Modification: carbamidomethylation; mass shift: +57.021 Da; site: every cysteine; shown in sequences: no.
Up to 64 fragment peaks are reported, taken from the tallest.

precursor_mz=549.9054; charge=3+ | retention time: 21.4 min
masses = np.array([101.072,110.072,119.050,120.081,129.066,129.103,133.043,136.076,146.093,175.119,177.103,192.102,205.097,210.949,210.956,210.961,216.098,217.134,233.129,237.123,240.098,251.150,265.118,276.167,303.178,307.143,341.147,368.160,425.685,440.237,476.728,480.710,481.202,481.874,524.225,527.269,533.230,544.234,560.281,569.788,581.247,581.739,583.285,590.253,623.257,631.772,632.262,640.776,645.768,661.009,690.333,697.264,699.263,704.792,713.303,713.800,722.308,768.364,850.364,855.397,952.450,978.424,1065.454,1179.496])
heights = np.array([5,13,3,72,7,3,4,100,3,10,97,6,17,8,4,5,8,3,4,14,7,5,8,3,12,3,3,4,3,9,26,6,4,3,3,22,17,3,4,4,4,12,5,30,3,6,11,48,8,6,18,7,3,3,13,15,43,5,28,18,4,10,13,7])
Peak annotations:
- 175.119: y1
- 303.178: y2
- 440.237: y3
- 527.269: y4
- 690.333: y5
- 850.364: y6
- 425.685: y6^2
- 978.424: y7
- 1065.454: y8
- 533.230: y8^2
- 1179.496: y9
- 590.253: y9^2
- 640.776: y10^2
- 722.308: y11^2
- 481.874: y11^3
- 205.097: b2
- 368.160: b3
- 480.710: y7-H2O^2
- 481.202: y7-NH3^2
- 524.225: y8-H2O^2
- 581.247: y9-H2O^2
- 581.739: y9-NH3^2
- 631.772: y10-H2O^2
- 632.262: y10-NH3^2
- 713.303: y11-H2O^2
- 713.800: y11-NH3^2
- 177.103: a2
- 544.234: p-NH3^3
- 216.098: internal-TN
- 237.123: internal-YT-CO
- 265.118: internal-YT
- 101.072: imm(Q)
- 110.072: imm(H)
- 120.081: imm(F)
- 133.043: imm(C(cam))
- 136.076: imm(Y)
First choice: GFYTNSQCYSHQR (prob. 99%)
Matched intensity: 81%
Bonds covered: 11 of 12
Protein match: Zinc finger protein 224 (ZNF224, Q9NZL3)
Protein positions: 408-420
Organism: Homo sapiens
Precursor neutral mass: 1646.694 Da

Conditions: organism=Homo sapiens. The sample: strain: U2OS; material: cells; method: Q Exactive HF; fraction: F3. The proteins were cleaved with trypsin. Note that fragmentation was by HCD.